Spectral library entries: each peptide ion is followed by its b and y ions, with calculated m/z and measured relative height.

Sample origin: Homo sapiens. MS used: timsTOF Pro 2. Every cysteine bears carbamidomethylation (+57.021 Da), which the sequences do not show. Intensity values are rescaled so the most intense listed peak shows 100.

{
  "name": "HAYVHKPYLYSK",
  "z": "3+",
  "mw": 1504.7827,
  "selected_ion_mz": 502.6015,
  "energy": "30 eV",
  "msms": [[209.103, 73, "b2+"], [372.167, 62, "b3+"], [385.708, 97, "y6++"], [397.208, 69, "y3+"], [471.235, 71, "b4+"], [510.292, 52, "y4+"], [518.285, 20, "y8++"], [555.298, 100, "b9++"], [608.294, 29, "b5+"], [673.356, 42, "y5+"], [680.346, 66, "b11++"], [736.389, 43, "b6+"], [770.408, 79, "y6+"], [898.503, 36, "y7+"], [996.505, 7, "b8+"], [1035.562, 50, "y8+"]]
}

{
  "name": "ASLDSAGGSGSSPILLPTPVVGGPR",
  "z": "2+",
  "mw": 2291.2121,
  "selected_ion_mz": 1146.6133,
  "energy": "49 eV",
  "msms": [[386.215, 49, "y4+"], [485.283, 40, "y5+"], [545.257, 34, "b6+"], [602.278, 27, "b7+"], [659.299, 30, "b8+"], [681.404, 38, "y7+"], [746.332, 38, "b9+"], [782.452, 33, "y8+"], [879.505, 100, "y9+"], [890.385, 59, "b11+"], [977.417, 21, "b12+"], [992.589, 65, "y10+"], [1105.673, 22, "y11+"], [1187.554, 9, "b14+"], [1300.638, 17, "b15+"], [1315.810, 17, "y13+"], [1402.842, 47, "y14+"], [1413.722, 21, "b16+"], [1489.874, 34, "y15+"]]
}

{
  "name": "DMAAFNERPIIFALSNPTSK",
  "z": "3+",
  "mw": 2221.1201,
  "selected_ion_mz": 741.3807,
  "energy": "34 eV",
  "msms": [[318.112, 32, "b3+"], [389.149, 82, "b4+"], [432.245, 38, "y4+"], [546.288, 20, "y5+"], [573.274, 83, "b10++"], [629.816, 51, "b11++"], [633.320, 43, "y6+"], [703.350, 95, "b12++"], [738.869, 100, "b13++"], [746.404, 57, "y7+"], [817.441, 53, "y8+"], [843.962, 87, "y15++"], [917.497, 59, "y16++"], [953.015, 57, "y17++"], [964.510, 87, "y9+"], [988.534, 47, "y18++"], [1145.541, 20, "b10+"]]
}

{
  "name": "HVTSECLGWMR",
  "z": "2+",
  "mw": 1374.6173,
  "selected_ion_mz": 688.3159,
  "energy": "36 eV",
  "msms": [[237.135, 83, "b2+"], [549.260, 14, "y4+"], [822.375, 41, "y6+"], [884.393, 19, "b8+"], [951.418, 45, "y7+"], [1139.497, 100, "y9+"], [1238.566, 32, "y10+"]]
}

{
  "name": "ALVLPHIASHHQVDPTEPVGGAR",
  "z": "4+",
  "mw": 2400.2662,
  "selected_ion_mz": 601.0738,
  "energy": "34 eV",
  "msms": [[246.156, 35, "y2+"], [278.664, 64, "y6++"], [360.199, 75, "y4+"], [397.281, 47, "b4+"], [442.235, 37, "y9++"], [459.267, 60, "y5+"], [494.334, 14, "b5+"], [556.320, 100, "y6+"], [613.312, 43, "y12++"], [631.393, 33, "b6+"], [685.363, 44, "y7+"], [759.912, 41, "b14++"], [786.410, 26, "y8+"], [808.439, 44, "b15++"], [815.514, 30, "b8+"], [883.463, 41, "y9+"], [902.546, 40, "b9+"], [923.484, 13, "b17++"], [998.490, 40, "y10+"], [1225.617, 16, "y12+"], [1403.791, 52, "b13+"]]
}

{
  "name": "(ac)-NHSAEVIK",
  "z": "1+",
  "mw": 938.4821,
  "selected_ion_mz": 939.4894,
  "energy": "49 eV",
  "msms": [[157.061, 9, "b1+"], [260.197, 92, "y2+"], [452.189, 100, "b4+"], [488.308, 72, "y4+"], [581.231, 48, "b5+"], [680.300, 42, "b6+"], [793.384, 66, "b7+"]]
}

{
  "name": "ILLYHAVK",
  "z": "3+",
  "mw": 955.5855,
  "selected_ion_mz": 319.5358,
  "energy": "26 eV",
  "msms": [[309.174, 77, "y5++"], [317.218, 100, "y3+"], [454.277, 62, "y4+"], [617.341, 23, "y5+"], [730.425, 49, "y6+"]]
}

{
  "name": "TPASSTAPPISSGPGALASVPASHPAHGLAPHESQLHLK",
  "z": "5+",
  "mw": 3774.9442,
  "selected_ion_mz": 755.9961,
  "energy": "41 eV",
  "msms": [[397.256, 29, "y3+"], [544.796, 16, "y9++"], [616.294, 100, "b7+"], [713.346, 38, "b8+"], [725.430, 53, "y6+"], [817.942, 57, "y15++"], [923.483, 27, "b10+"], [991.532, 32, "y8+"], [1014.032, 61, "y19++"], [1107.082, 44, "y21++"], [1142.601, 30, "y22++"], [1154.569, 37, "b13+"], [1155.590, 22, "b26++"], [1199.143, 36, "y23++"], [1466.786, 18, "y13+"]]
}

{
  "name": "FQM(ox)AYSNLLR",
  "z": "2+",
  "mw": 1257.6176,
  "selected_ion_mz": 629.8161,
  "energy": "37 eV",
  "msms": [[276.134, 56, "b2+"], [288.203, 46, "y2+"], [401.287, 89, "y3+"], [423.170, 65, "b3+"], [494.207, 69, "b4+"], [602.362, 100, "y5+"], [765.425, 64, "y6+"], [836.462, 95, "y7+"], [983.498, 94, "y8+"]]
}

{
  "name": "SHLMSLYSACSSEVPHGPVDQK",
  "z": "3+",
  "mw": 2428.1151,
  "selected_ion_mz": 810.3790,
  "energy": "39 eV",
  "msms": [[225.098, 24, "b2+"], [338.182, 31, "b3+"], [390.198, 35, "y3+"], [439.230, 48, "y8++"], [469.223, 37, "b4+"], [488.764, 58, "y9++"], [489.267, 62, "y4+"], [553.285, 33, "y10++"], [556.255, 36, "b5+"], [586.320, 54, "y5+"], [596.801, 45, "y11++"], [619.271, 61, "b11++"], [643.341, 100, "y6+"], [669.339, 32, "b6+"], [720.333, 33, "y13++"], [727.308, 40, "b13++"], [755.851, 33, "y14++"], [776.842, 31, "b14++"], [780.400, 62, "y7+"], [799.367, 24, "y15++"], [832.402, 14, "b7+"], [877.453, 52, "y8+"], [880.899, 45, "y16++"], [893.898, 31, "b16++"], [919.434, 23, "b8+"], [937.441, 42, "y17++"], [976.521, 26, "y9+"], [980.957, 24, "y18++"], [990.471, 31, "b9+"], [1020.469, 29, "b19++"], [1046.477, 25, "y19++"], [1077.983, 27, "b20++"], [1103.019, 62, "y20++"], [1105.564, 26, "y10+"], [1192.596, 10, "y11+"], [1237.534, 39, "b11+"], [1279.628, 10, "y12+"], [1324.566, 22, "b12+"], [1453.609, 21, "b13+"], [1597.728, 19, "y15+"]]
}

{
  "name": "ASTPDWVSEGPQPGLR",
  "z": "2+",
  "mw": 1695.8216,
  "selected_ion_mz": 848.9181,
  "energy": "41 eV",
  "msms": [[442.277, 82, "y4+"], [472.204, 20, "b5+"], [658.283, 31, "b6+"], [667.389, 28, "y6+"], [724.410, 45, "y7+"], [757.352, 34, "b7+"], [844.384, 9, "b8+"], [853.453, 26, "y8+"], [940.485, 100, "y9+"], [973.426, 16, "b9+"], [1030.448, 32, "b10+"], [1039.553, 40, "y10+"], [1127.500, 16, "b11+"], [1225.632, 9, "y11+"], [1255.559, 7, "b12+"], [1340.659, 25, "y12+"], [1437.712, 20, "y13+"]]
}

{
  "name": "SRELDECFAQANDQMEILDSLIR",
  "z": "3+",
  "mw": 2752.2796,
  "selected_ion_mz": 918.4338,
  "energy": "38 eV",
  "msms": [[288.203, 71, "y2+"], [486.267, 54, "b4+"], [488.319, 49, "y4+"], [519.221, 73, "b8++"], [545.302, 47, "y9++"], [554.740, 40, "b9++"], [601.294, 37, "b5+"], [603.346, 64, "y5+"], [609.332, 66, "y10++"], [618.769, 82, "b10++"], [654.288, 75, "b11++"], [716.430, 59, "y6+"], [723.867, 77, "y12++"], [730.337, 56, "b6+"], [759.385, 35, "y13++"], [768.823, 60, "b13++"], [823.414, 59, "y14++"], [829.514, 99, "y7+"], [832.852, 61, "b14++"], [858.933, 57, "y15++"], [890.367, 52, "b7+"], [898.372, 100, "b15++"], [932.467, 42, "y16++"], [958.557, 73, "y8+"], [962.894, 78, "b16++"], [1019.436, 74, "b17++"], [1037.436, 32, "b8+"], [1075.978, 46, "b18++"], [1089.597, 46, "y9+"], [1108.473, 48, "b9+"], [1191.059, 32, "y20++"], [1217.656, 15, "y10+"], [1236.531, 60, "b10+"], [1307.568, 26, "b11+"], [1332.683, 27, "y11+"], [1446.726, 38, "y12+"], [1517.763, 27, "y13+"], [1536.638, 32, "b13+"]]
}

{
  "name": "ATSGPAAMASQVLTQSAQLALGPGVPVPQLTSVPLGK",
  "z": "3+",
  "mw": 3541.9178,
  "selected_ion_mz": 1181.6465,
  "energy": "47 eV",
  "msms": [[414.271, 26, "y4+"], [485.235, 37, "b6+"], [513.340, 44, "y5+"], [520.311, 50, "y10++"], [556.273, 69, "b7+"], [600.372, 63, "y6+"], [618.372, 92, "y12++"], [667.906, 50, "y13++"], [687.313, 23, "b8+"], [701.419, 30, "y7+"], [744.943, 23, "y15++"], [758.350, 37, "b9+"], [773.454, 100, "y16++"], [814.503, 27, "y8+"], [829.996, 43, "y17++"], [845.382, 21, "b10+"], [973.441, 31, "b11+"], [1039.615, 33, "y10+"], [1072.509, 40, "b12+"], [1179.673, 5, "y24++"], [1185.593, 36, "b13+"], [1235.736, 47, "y12+"], [1349.779, 17, "y27++"], [1391.826, 28, "y14+"], [1414.699, 24, "b15+"], [1488.878, 38, "y15+"], [1545.900, 13, "y16+"]]
}

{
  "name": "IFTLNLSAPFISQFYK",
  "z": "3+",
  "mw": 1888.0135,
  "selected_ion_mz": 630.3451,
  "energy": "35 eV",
  "msms": [[310.176, 31, "y2+"], [362.207, 29, "b3+"], [457.245, 25, "y3+"], [515.274, 73, "y8++"], [585.303, 19, "y4+"], [589.334, 100, "b5+"], [672.335, 75, "y5+"], [702.419, 17, "b6+"], [785.419, 22, "y6+"], [789.451, 31, "b7+"], [860.488, 9, "b8+"], [932.488, 20, "y7+"], [1029.540, 16, "y8+"], [1100.578, 21, "y9+"], [1187.609, 24, "y10+"]]
}